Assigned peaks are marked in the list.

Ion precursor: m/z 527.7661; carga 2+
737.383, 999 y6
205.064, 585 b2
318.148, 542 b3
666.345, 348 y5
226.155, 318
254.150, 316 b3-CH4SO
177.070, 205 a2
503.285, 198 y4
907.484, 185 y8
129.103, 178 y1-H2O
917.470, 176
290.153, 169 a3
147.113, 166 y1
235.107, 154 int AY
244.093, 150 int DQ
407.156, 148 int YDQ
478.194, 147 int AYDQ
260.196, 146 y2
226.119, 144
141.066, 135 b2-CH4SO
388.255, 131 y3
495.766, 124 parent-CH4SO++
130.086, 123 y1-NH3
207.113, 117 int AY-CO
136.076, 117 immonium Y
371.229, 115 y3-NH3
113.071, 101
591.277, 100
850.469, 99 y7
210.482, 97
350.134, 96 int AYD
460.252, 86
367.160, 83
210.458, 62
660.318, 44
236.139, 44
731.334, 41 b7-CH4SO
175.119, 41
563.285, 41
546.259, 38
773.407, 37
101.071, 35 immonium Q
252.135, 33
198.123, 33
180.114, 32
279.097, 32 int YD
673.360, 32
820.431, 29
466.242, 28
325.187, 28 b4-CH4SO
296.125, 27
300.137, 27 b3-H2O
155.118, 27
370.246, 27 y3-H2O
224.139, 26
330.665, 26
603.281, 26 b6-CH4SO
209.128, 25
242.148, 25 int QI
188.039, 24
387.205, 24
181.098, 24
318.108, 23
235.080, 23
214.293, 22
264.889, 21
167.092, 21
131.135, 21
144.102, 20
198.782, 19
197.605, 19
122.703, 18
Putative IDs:
* M[Oxidation]GIAYDQIK, 99%
Mods: oxidation on M1
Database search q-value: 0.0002
From protein: (R)-2-hydroxy-4-methylpentanoate CoA-transferase (hadA, Q5U921)
Precursor neutral mass: 1053.518 Da
Residues the ladder does not order: none

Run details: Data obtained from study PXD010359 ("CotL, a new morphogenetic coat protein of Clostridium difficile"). Sample from Clostridioides difficile 630. Sample details: strain: 630; material: spores; extract: total spore proteins, urea 8 M. Digestion: trypsin. For these measurements the instrument was Q Exactive HF and fragmentation was done by HCD.